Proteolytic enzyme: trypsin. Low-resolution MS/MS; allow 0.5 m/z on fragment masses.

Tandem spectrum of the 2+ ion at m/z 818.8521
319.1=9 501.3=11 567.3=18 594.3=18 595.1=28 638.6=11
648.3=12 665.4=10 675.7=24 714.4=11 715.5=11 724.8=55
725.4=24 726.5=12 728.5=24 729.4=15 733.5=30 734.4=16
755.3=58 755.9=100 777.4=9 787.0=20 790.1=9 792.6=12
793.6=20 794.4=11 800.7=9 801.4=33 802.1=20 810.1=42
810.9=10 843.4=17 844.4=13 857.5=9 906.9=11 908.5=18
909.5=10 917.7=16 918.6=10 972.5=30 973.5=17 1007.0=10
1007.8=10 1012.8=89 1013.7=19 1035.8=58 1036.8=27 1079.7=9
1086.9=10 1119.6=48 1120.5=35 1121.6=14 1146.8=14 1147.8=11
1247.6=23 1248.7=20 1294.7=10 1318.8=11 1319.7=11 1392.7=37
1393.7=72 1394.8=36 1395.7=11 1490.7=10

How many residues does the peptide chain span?
13 residues.

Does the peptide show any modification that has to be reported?
Yes. To report: oxidation on M9.

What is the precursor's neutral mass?
M = (m/z − 1.00728) × 2 = 1635.690 Da.

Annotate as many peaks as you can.
567.3 is y4, 714.4 is y5 +M[Oxidation], 843.4 is y6 +E, 972.5 is y7 +E, 1119.6 is y8 +F, 1247.6 is y9 +Q, 1318.8 is y10 +A, 733.5 is y11++ +F, 319.1 is b3 +GNF, 665.4 is b6 +AQF, 1490.7 is b12, 501.3 is b5-NH3, 648.3 is b6-NH3, 777.4 is b7-NH3, 810.1 is prec-H2O++, 973.5 is y7 isotope, 1120.5 is y8 isotope, 1248.7 is y9 isotope, 1319.7 is y10 isotope

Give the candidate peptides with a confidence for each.
GNFAQFEEM[Oxidation]YEQK [almost certain]

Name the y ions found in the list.
y4, y5, y6, y7, y8, y9, y10 and y11.